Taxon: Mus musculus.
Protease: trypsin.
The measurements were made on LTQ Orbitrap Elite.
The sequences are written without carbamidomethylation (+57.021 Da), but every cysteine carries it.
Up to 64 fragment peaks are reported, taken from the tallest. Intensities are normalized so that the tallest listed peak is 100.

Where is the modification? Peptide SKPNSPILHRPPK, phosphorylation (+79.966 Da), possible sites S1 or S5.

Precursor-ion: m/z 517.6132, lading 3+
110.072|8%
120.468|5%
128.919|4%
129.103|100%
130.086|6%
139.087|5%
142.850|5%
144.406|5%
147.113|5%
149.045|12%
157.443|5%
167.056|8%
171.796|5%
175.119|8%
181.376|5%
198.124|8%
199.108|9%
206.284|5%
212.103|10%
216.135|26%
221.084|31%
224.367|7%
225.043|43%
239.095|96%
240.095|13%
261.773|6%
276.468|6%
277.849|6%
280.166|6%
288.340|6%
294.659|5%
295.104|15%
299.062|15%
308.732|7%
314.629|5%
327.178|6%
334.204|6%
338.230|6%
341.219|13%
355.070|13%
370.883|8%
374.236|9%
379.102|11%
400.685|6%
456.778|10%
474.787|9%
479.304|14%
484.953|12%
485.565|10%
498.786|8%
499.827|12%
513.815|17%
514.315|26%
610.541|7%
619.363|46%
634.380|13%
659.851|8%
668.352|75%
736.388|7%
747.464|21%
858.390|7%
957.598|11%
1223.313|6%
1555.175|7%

Site = S5; peptide = SKPNS[Phospho]PILHRPPK. Putting the modification on S5 matches b2+ at 216.135 and y11++ at 668.352; putting it on S1 does not.

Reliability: 99%
Peak labels: [(110.072, "imm. H"), (129.103, "y1-H2O+"), (130.086, "y1-NH3+"), (147.113, "y1+"), (198.124, "b2-H2O+"), (199.108, "b2-NH3+"), (216.135, "b2+"), (341.219, "y3+"), (374.236, "y6++"), (379.102, "internal-PNS[Phospho]"), (479.304, "y8++"), (484.953, "p-H3PO4+++"), (513.815, "y9-H3PO4++"), (619.363, "y11-H3PO4++"), (634.380, "y5+"), (668.352, "y11++"), (747.464, "y6+"), (957.598, "y8+")]